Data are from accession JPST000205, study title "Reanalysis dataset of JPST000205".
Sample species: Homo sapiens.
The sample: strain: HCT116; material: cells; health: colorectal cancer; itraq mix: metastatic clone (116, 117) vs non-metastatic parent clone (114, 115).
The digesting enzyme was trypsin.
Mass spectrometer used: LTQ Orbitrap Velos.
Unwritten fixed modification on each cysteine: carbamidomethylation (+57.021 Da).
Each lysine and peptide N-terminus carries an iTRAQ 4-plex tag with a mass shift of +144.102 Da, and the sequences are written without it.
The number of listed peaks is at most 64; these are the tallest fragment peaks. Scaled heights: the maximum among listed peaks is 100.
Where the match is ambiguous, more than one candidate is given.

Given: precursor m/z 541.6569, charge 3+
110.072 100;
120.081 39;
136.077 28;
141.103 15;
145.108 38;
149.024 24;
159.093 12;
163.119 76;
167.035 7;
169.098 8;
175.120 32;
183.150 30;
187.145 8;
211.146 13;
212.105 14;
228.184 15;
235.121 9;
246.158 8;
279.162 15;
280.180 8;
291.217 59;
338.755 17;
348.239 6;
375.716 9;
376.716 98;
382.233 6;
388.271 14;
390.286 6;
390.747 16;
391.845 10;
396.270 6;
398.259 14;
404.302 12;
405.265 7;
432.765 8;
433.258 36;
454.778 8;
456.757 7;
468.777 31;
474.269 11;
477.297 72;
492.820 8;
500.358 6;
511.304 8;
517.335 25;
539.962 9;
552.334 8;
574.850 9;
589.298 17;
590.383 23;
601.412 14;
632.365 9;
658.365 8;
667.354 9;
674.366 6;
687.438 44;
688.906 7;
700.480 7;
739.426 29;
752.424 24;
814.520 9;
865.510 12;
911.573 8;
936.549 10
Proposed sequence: YKGDLAPLWK
Confidence in the match: almost certain
Other contenders: none
Precursor error: -4.2 ppm
Explained intensity: 36%
Cleavages seen: 6 of 9
Source protein: Regulator of nonsense transcripts 1 (UPF1, Q92900)
Precursor neutral mass: 1621.949 Da
Order not fixed by the main ion series: Y1-D4
Ions assigned:
376.716,b4++
477.297,y2+
291.217,y1+
687.438,y4+
433.258,b5++
468.777,b6++
136.077,imm(Y)
752.424,b4+
590.383,y3+
159.093,imm(W)
865.510,b5+
936.549,b6+
280.180,a1+